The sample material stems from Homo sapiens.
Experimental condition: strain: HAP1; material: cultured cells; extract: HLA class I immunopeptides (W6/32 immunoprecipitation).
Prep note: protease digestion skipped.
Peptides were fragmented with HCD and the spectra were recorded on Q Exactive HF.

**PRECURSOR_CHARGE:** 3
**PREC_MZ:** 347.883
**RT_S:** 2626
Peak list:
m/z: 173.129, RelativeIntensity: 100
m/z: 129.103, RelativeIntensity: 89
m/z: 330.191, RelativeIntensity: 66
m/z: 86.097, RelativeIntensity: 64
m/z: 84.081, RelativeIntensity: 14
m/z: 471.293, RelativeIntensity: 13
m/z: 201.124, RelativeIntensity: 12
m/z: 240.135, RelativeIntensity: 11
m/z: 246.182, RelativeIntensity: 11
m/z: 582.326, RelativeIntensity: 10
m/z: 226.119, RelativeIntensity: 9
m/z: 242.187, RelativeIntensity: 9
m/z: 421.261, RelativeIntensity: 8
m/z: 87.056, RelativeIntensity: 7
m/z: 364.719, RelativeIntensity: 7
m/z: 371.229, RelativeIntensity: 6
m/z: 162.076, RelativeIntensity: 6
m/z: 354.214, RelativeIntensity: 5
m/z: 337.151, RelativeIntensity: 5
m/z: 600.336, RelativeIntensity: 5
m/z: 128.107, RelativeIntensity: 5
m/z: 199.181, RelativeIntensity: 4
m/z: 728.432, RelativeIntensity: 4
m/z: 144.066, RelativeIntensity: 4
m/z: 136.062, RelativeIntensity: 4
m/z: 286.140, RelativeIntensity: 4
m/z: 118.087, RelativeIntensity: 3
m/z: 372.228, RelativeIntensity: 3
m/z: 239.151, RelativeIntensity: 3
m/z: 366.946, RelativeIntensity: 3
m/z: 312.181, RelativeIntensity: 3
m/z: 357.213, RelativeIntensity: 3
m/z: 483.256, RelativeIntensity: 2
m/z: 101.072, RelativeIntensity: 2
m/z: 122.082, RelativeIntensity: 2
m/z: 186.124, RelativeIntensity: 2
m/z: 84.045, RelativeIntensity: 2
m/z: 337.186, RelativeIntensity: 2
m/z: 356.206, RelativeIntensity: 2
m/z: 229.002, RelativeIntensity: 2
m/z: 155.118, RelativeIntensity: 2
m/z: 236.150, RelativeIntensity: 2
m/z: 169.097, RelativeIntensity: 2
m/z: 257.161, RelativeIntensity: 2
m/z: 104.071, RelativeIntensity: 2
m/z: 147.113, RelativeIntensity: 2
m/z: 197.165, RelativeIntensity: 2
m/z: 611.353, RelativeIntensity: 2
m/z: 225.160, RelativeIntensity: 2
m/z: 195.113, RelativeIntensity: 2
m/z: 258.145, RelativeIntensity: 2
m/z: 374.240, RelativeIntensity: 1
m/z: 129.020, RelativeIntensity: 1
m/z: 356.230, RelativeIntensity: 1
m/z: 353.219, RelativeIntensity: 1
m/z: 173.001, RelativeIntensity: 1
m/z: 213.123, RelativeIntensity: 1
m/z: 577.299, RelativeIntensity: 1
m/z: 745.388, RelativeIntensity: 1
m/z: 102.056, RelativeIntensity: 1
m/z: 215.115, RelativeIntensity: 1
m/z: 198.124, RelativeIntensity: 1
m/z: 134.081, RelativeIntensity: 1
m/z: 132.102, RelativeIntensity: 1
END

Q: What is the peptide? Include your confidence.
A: SLLKEPQKV (very strong)

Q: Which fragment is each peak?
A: 173.13 -> a2; 86.10 -> L/I immonium; 84.08 -> K-NH3 immonium; 471.29 -> y4; 201.12 -> b2; 240.14 -> internal-KE-H2O; 246.18 -> y2; 582.33 -> y5-H2O; 226.12 -> internal-PQ; 242.19 -> internal-LK; 421.26 -> y7++; 364.72 -> y6++; 371.23 -> internal-LKE; 354.21 -> internal-PQK; 600.34 -> y5; 728.43 -> y6; 118.09 -> y1; 357.21 -> y3-NH3; 483.26 -> internal-KEPQ; 101.07 -> Q immonium; 84.05 -> E-H2O immonium; 356.21 -> y6-NH3++; 236.15 -> y4++; 257.16 -> internal-QK; 258.15 -> internal-KE; 374.24 -> y3; 356.23 -> y3-H2O; 353.22 -> internal-LKE-H2O; 102.06 -> E immonium; 198.12 -> internal-PQ-CO

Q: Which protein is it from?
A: Neurochondrin (NCDN, Q9UBB6), residues 354 to 362.

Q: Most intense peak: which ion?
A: The peak at m/z 173.129 belongs to a2, i.e. the first 2 residues (SL), charge 1+, minus CO.